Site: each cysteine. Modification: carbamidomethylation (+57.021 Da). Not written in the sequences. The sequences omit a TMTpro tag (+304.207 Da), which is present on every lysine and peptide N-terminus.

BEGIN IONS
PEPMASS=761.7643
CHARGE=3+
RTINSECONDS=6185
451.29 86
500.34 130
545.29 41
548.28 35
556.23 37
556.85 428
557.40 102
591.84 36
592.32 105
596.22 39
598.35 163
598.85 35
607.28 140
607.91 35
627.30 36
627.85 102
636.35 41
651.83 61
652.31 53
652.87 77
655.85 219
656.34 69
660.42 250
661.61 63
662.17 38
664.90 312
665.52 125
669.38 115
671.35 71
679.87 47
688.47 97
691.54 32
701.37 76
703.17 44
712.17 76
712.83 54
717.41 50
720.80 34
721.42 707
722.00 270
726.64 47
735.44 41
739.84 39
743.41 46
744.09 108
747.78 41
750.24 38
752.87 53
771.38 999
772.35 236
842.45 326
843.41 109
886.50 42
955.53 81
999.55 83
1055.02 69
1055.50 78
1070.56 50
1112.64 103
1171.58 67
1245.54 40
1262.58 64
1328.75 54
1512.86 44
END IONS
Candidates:
1. EIIPELITDLAPEQEIR [near certain]
PTMs: only the fixed ones; Molecular formula: C96[13C]7H172N22[15N]2O33; Precursor mass error: +0.7 ppm; Matched intensity: 64%; Bonds covered: 10 of 16; Protein: protein-glutamate O-methyltransferase (KY5_4197c, A0A291QCN9); Location: 93-109; Protein's organism: Streptomyces formicae
Fragment assignments:
500.34	b6++
545.29	y4
556.85	b7++
598.35	b8-H2O++
607.28	b8++
655.85	b9-H2O++
660.42	b3
661.61	b3 M+1
664.90	b9++
721.42	b10++
771.38	y6
772.35	y6 M+1
842.45	y7
843.41	y7 M+1
886.50	b5
955.53	y8
999.55	b6
1055.02	b16++
1070.56	y9
1112.64	b7
1171.58	y10
1328.75	b9
1512.86	b11

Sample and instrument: Origin (species): Streptomyces formicae. Sample details: material: whole-cell biomass; medium: SFM agar; time: 5 days growth. The proteins had been digested by trypsin. Run on Orbitrap Eclipse, fragmented with CID. Low-resolution MS/MS; allow 0.5 m/z on fragment masses.